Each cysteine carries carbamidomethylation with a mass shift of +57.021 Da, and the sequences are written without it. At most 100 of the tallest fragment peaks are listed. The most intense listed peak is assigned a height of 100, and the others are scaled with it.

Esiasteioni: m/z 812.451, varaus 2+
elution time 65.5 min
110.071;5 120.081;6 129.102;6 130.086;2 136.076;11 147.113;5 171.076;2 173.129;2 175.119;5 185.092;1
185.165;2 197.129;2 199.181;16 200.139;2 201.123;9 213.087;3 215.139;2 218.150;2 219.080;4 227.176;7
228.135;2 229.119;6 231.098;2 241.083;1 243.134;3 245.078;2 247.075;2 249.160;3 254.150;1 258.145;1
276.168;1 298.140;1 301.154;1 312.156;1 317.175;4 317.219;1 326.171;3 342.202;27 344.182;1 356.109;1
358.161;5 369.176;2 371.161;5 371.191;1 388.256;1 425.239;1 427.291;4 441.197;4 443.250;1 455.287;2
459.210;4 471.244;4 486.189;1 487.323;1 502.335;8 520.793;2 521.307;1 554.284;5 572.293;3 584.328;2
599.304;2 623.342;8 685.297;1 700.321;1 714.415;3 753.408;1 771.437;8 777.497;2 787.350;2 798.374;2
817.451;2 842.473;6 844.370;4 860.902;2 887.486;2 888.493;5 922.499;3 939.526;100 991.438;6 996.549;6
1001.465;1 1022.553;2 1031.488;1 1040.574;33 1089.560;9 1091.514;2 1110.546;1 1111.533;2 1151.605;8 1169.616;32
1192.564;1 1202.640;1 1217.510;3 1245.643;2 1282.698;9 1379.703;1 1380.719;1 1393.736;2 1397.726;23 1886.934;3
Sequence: LIDIETPAGPDIITR
ID confidence: 0.99
Modified residues: none
Molecular formula: C72H122N18O24
Monoisotopic mass: 1622.8879 Da
Share of listed intensity explained: 66%
Bond coverage: 11 of 14
Observed mass: 1622.887 Da
Stretches of unproven order: P10-D11
Labelled peaks: y1 = 175.119 | y2 = 276.168 | y4 = 502.335 | y6 = 714.415 | y7 = 771.437 | y8 = 842.473 | y9 = 939.526 | y10 = 1040.574 | y10^2 = 520.793 | y11 = 1169.616 | y12 = 1282.698 | y13 = 1397.726 | b2 = 227.176 | b3 = 342.202 | b4 = 455.287 | b5 = 584.328 | y9-17 = 922.499 | y11-18 = 1151.605 | a2 = 199.181 | a4 = 427.291 | PD-28 internal = 185.092 | IT-18 internal = 197.129 | ID-28 internal = 201.123 | PD internal = 213.087 | IT internal = 215.139 | ID internal = 229.119 | ET internal = 231.098 | IE internal = 243.134 | PDI internal = 326.171 | IET internal = 344.182 | DIE internal = 358.161 | DIIT internal = 443.250 | DIET internal = 459.210 | IDIE internal = 471.244

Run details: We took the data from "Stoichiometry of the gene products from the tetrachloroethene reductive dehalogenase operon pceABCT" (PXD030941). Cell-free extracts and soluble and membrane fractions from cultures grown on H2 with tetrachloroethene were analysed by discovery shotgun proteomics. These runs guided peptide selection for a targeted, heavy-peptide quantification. Protease used: trypsin. What were the spectra measured on? Orbitrap Exploris 480.